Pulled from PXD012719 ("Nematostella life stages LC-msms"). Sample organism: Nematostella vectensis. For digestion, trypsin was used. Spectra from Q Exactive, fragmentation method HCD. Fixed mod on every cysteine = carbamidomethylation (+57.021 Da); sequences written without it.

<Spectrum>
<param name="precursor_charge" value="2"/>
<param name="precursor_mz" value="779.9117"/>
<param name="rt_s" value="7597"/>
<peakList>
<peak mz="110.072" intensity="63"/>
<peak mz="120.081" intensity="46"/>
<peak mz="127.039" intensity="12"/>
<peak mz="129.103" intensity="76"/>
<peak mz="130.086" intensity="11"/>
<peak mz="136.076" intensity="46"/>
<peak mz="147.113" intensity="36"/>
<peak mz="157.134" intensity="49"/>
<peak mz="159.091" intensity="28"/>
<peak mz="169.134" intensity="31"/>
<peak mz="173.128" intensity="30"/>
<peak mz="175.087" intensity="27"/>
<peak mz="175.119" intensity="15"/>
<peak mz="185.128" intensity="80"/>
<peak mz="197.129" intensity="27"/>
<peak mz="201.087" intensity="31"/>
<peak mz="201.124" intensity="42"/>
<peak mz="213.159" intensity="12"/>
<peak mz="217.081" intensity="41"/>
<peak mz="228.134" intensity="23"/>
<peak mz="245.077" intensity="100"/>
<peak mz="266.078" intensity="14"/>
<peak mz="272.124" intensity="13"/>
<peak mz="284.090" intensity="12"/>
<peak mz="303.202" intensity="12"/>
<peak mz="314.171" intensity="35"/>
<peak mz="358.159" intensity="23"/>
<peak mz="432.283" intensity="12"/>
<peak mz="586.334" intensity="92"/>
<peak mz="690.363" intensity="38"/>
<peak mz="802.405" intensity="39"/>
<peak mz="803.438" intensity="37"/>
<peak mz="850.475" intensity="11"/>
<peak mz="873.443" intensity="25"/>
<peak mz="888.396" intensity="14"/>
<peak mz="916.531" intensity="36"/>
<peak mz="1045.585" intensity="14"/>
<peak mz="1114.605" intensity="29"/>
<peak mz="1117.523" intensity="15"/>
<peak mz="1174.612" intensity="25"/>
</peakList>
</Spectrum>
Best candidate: LAEAEELIEELTAK
Conf.: 99%
Not ruled out: none found
Mods: none
Calculated monoisotopic mass: 1557.8138 Da
Error: -3.2 ppm
Explained intensity: 38%
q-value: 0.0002
Species: Nematostella vectensis
Residues whose order the peaks leave open: L1-A2, L11-A13
Marked peaks: 129.103 is y1-H2O+, 130.086 is y1-NH3+, 147.113 is y1+, 157.134 is a2+, 185.128 is b2+, 201.124 is y2-NH3+, 272.124 is int. AEA, 314.171 is b3+, 432.283 is y4+, 690.363 is y6+, 803.438 is y7+, 916.531 is y8+, 1045.585 is y9+, 1174.612 is y10+